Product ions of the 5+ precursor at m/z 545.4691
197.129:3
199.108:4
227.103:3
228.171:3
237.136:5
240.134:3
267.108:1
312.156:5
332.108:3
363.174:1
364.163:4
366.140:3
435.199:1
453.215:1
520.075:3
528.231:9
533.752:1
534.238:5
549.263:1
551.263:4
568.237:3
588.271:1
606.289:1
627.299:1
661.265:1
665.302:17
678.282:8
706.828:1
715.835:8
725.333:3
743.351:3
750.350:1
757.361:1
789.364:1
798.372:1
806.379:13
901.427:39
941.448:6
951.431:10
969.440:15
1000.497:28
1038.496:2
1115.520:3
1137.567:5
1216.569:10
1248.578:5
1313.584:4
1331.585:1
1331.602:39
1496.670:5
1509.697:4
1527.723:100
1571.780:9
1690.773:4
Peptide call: VKPEHANEKYPVDTDVHVNW(diox)TGR
Est. probability: 0.85
Also possible: another sequence or form - 0.15
Calculated monoisotopic mass: 2722.3099 Da
Precursor error: -0.3 ppm
Intensity explained: 77%
Bond coverage: 12 of 22
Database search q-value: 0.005
Residues the ladder does not order: V1-K2, P3-E4, H5-K9, H17-V18, W20-R23
What each peak is: 197.129 int(PV), 199.108 int(PE-CO), 227.103 int(PE), 228.171 b(2), 237.136 int(VH), 267.108 int(EH), 312.156 int(PVD), 332.108 int(DTD), 364.163 int(PEH), 435.199 int(PEHA), 528.231 int(PVDTD), 534.238 y(4)-NH3, 549.263 y(9)-H2O²⁺, 551.263 y(4), 627.299 int(PVDTDV), 665.302 y(5), 678.282 int(PEHANE), 706.828 y(12)-H2O²⁺, 715.835 y(12)²⁺, 757.361 y(19)³⁺, 901.427 y(7), 1000.497 y(8), 1115.520 y(9), 1216.569 y(10), 1248.578 y(21)²⁺, 1313.584 y(11)-H2O, 1331.602 y(11), 1509.697 y(13)-H2O, 1527.723 y(13), 1690.773 y(14)

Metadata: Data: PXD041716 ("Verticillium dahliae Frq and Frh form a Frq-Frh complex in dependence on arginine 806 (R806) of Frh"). The origin of the sample is Verticillium dahliae JR2. The proteins underwent trypsin digestion. Acquired on Q Exactive HF. Multiply charged fragments may be listed at their singly charged m/z, since the data were charge-deconvoluted.